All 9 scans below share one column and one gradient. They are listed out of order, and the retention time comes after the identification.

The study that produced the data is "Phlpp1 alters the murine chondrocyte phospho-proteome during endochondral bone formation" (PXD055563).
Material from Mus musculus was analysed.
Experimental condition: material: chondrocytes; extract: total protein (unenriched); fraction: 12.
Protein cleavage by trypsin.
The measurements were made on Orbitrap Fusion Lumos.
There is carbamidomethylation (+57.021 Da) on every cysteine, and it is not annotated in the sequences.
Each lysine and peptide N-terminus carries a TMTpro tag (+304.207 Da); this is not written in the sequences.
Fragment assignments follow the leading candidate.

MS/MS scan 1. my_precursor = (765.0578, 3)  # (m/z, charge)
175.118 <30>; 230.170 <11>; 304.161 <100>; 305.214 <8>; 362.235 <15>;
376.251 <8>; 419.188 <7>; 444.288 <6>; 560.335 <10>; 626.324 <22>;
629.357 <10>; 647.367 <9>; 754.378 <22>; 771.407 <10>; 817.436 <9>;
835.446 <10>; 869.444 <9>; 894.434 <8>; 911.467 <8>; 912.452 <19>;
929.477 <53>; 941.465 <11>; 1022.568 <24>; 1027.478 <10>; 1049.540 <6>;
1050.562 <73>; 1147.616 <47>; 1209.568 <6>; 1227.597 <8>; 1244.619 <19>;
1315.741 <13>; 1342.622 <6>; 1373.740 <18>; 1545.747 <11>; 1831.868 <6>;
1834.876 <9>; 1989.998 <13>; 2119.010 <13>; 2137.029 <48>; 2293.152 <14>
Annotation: y(1) = 175.118, y(2) = 304.161, cleaved tag = 305.214, b(1) = 362.235, y(3) = 419.188, b(3) = 560.335, b(4)-18 = 629.357, b(4) = 647.367, y(6)-17 = 754.378, y(6) = 771.407, b(6)-18 = 817.436, b(6) = 835.446, y(8)-18 = 911.467, y(8)-17 = 912.452, y(8) = 929.477, y(9)-17 = 1027.478, b(8) = 1049.540, y(11)-17 = 1227.597, y(11) = 1244.619, y(12)-17 = 1342.622, y(14) = 1545.747, y(17) = 1834.876, b(17) = 1989.998, prec = 2293.152
What it could be: {"GPTSTSVDSIDGTPVRDER": "firm"}
tR = 53.7 min

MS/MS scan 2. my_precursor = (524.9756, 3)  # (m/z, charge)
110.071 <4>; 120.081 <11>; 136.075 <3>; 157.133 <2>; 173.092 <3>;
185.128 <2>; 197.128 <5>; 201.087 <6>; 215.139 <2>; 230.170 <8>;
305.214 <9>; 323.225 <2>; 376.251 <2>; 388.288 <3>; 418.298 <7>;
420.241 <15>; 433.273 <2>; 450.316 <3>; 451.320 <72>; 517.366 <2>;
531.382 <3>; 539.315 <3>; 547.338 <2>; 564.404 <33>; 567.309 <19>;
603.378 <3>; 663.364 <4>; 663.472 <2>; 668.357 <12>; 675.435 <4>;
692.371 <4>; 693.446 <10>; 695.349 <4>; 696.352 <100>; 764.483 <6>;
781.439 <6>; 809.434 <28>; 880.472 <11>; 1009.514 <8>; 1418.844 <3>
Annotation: F immonium = 120.081, int(IA-28) = 157.133, int(AE-28) = 173.092, int(IA) = 185.128, int(AE) = 201.087, cleaved tag = 305.214, b(1) = 420.241, y(1) = 451.320, a(2) = 539.315, y(2) = 564.404, b(2) = 567.309, a(3) = 668.357, y(3)-18 = 675.435, y(3) = 693.446, b(3) = 696.352, y(4) = 764.483, a(4) = 781.439, b(4) = 809.434, b(5) = 880.472, b(6) = 1009.514
What it could be: {"DFEIAELK": "firm"}
tR = 95.4 min

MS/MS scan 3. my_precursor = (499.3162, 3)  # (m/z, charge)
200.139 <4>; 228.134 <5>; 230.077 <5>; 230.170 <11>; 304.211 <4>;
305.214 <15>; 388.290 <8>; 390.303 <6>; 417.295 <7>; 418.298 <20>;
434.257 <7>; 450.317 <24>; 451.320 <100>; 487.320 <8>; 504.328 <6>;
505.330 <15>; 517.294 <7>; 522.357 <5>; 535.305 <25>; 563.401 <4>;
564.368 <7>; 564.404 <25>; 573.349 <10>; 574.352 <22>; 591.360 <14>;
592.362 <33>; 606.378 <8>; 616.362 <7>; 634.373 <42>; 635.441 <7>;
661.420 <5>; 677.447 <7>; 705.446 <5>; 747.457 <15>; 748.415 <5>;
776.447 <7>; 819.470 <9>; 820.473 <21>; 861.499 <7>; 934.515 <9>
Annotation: int(IN-28) = 200.139, int(IN) = 228.134, cleaved tag = 305.214, b(1) = 434.257, y(1) = 451.320, b(2)-18 = 517.294, b(2) = 535.305, y(2) = 564.404, a(3) = 606.378, b(3)-18 = 616.362, b(3) = 634.373, y(3) = 635.441, b(4) = 747.457, b(5) = 861.499
What it could be: {"ETVINALK": "good", "ETVLNALK": "speculative"}
tR = 87.8 min

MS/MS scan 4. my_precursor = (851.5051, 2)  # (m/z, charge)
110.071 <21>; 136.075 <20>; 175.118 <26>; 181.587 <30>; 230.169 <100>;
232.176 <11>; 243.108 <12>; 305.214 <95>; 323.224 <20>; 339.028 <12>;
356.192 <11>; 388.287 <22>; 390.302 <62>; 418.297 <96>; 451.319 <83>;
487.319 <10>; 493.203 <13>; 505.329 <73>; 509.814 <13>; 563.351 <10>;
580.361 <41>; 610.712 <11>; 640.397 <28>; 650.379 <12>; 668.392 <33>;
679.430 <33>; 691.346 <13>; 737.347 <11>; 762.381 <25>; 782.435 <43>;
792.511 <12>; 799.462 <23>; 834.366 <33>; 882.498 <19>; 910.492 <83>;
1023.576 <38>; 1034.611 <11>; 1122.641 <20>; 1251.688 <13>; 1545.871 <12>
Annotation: Y immonium = 136.075, int(NQ) = 243.108, cleaved tag = 305.214, int(NQL) = 356.192, a(1) = 390.302, b(1) = 418.297, y(1) = 451.319, b(2)-18 = 487.319, int(SYNQ) = 493.203, b(2) = 505.329, y(2) = 580.361, a(3) = 640.397, b(3)-18 = 650.379, b(3) = 668.392, y(3) = 679.430, b(4) = 782.435, y(4) = 792.511, a(5) = 882.498, b(5) = 910.492, b(6) = 1023.576, y(6) = 1034.611, b(7) = 1122.641, b(8) = 1251.688
What it could be: {"LSYNQLVEK": "firm"}
tR = 83.4 min

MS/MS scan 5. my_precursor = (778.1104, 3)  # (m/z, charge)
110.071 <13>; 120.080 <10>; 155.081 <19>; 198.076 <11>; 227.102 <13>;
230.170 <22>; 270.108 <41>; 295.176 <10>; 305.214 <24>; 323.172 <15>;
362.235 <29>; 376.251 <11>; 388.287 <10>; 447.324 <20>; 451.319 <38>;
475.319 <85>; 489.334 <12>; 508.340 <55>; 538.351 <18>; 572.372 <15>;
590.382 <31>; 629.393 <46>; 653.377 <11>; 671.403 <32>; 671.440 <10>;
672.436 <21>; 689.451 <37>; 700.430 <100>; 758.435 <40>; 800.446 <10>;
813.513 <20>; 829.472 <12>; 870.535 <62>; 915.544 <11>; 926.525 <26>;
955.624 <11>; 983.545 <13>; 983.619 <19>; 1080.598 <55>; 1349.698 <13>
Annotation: int(PG) = 155.081, int(PGD) = 270.108, cleaved tag = 305.214, int(PGPA) = 323.172, b(1) = 362.235, a(2) = 447.324, y(1) = 451.319, b(2) = 475.319, y(2) = 508.340, b(3) = 572.372, b(4) = 629.393, y(3) = 671.403, a(5) = 672.436, b(5) = 700.430, y(4) = 758.435, b(6) = 813.513, y(5) = 829.472, b(7) = 870.535, y(6) = 926.525, a(8) = 955.624, y(7) = 983.545, b(8) = 983.619, y(8) = 1080.598, y(11) = 1349.698
What it could be: {"GLPGAIGLPGDPGPASYGK": "firm"}
tR = 98.1 min

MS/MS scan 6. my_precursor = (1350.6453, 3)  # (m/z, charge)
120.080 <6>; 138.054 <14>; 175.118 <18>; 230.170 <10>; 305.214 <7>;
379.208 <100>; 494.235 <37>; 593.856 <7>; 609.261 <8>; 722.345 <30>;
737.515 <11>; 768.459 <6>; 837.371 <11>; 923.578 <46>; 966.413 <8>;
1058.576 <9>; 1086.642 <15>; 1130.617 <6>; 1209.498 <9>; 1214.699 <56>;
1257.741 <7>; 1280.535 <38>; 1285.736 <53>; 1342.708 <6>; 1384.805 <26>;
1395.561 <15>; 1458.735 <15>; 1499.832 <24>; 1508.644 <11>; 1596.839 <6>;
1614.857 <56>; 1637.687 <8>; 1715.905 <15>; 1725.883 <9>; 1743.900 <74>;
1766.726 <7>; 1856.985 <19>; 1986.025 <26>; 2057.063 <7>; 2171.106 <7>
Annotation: F immonium = 120.080, y(1) = 175.118, cleaved tag = 305.214, y(3) = 379.208, y(4) = 494.235, y(5) = 609.261, y(6) = 722.345, b(1) = 737.515, y(7) = 837.371, b(3) = 923.578, y(8) = 966.413, b(4) = 1086.642, y(10) = 1209.498, b(5) = 1214.699, a(6) = 1257.741, y(11) = 1280.535, b(6) = 1285.736, b(7) = 1384.805, y(12) = 1395.561, b(8) = 1499.832, y(13) = 1508.644, b(9)-18 = 1596.839, b(9) = 1614.857, y(14) = 1637.687, a(10) = 1715.905, b(10)-18 = 1725.883, b(10) = 1743.900, y(15) = 1766.726, b(11) = 1856.985, b(12) = 1986.025, b(13) = 2057.063, b(14) = 2171.106
What it could be: {"KADYQAVDDEIEANIEEIDANEEDIDDGFR": "firm"}
tR = 114.3 min

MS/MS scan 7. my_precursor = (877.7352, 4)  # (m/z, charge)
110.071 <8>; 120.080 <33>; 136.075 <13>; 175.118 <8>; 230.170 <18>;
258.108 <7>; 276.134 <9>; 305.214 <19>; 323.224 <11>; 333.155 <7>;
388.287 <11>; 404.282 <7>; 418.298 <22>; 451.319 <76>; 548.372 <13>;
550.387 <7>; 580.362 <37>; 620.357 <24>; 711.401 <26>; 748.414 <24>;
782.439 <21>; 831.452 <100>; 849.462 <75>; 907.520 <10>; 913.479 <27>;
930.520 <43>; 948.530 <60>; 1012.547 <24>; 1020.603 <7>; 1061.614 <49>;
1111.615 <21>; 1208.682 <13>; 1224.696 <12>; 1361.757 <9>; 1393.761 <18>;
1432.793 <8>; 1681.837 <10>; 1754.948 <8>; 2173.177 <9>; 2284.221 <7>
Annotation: H immonium = 110.071, F immonium = 120.080, int(AGE) = 258.108, int(FQ) = 276.134, cleaved tag = 305.214, int(FQG) = 333.155, b(1) = 418.298, y(1) = 451.319, y(2) = 580.362, b(3) = 620.357, y(3) = 711.401, b(4) = 748.414, y(4) = 782.439, b(5)-18 = 831.452, b(5) = 849.462, y(5) = 913.479, b(6)-18 = 930.520, b(6) = 948.530, y(6) = 1012.547, b(7) = 1061.614, y(7) = 1111.615, b(8) = 1208.682, y(8) = 1224.696, y(9) = 1361.757, b(10) = 1393.761, y(10) = 1432.793, b(20) = 2284.221
What it could be: {"LSDQTVLFQGAGEAALGIAHLVVMAMEK": "firm"}
tR = 134.5 min

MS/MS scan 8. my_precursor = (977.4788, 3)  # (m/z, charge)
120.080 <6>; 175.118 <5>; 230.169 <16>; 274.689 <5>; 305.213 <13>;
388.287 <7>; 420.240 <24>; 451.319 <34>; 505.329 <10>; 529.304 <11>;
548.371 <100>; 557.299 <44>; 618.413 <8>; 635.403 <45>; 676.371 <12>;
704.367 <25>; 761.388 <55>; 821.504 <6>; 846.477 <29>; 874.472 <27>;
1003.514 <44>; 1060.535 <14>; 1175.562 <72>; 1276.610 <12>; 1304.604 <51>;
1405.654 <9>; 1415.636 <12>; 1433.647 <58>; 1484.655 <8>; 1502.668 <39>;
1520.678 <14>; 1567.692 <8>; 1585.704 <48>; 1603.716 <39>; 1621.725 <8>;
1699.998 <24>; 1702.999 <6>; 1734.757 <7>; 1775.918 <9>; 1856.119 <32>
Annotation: F immonium = 120.080, y(2)^2+ = 274.689, cleaved tag = 305.213, b(1) = 420.240, y(1) = 451.319, a(2) = 529.304, y(2) = 548.371, b(2) = 557.299, y(3) = 635.403, a(3) = 676.371, b(3) = 704.367, b(4) = 761.388, y(5) = 821.504, a(5) = 846.477, b(5) = 874.472, b(6) = 1003.514, b(7) = 1060.535, b(8) = 1175.562, a(9) = 1276.610, b(9) = 1304.604, a(10) = 1405.654, b(10)-18 = 1415.636, b(10) = 1433.647, b(11)-18 = 1502.668, b(11) = 1520.678, b(12)-18 = 1603.716, b(12) = 1621.725, b(13)-18 = 1734.757
What it could be: {"DHFGLEGDEESTMLEDSVSPK": "firm"}
tR = 88.0 min

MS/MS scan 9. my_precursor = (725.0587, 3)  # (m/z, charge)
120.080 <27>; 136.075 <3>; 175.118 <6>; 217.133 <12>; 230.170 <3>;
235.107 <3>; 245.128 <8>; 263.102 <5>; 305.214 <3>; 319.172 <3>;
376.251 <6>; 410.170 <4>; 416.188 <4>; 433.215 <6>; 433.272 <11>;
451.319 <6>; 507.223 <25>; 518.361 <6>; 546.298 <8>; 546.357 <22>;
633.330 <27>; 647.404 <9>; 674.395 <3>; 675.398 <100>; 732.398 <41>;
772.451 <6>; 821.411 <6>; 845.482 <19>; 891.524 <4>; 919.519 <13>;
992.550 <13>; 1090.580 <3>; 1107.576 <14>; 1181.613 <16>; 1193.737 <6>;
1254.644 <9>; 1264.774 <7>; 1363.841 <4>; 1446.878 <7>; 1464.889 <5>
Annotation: F immonium = 120.080, y(1) = 175.118, int(PF-28) = 217.133, int(FD-28) = 235.107, int(PF) = 245.128, int(FD) = 263.102, cleaved tag = 305.214, y(3) = 319.172, b(1) = 376.251, int(FFD) = 410.170, y(4)-17 = 416.188, y(4) = 433.215, b(2) = 433.272, int(PFFD) = 507.223, a(3) = 518.361, y(5) = 546.298, b(3) = 546.357, y(6) = 633.330, a(4) = 647.404, b(4) = 675.398, y(7) = 732.398, b(5) = 772.451, y(8) = 845.482, a(6) = 891.524, b(6) = 919.519, y(9) = 992.550, y(10) = 1107.576, b(8) = 1181.613, y(11) = 1254.644
What it could be: {"AGLEPFFDFIVSINGSR": "firm"}
tR = 132.5 min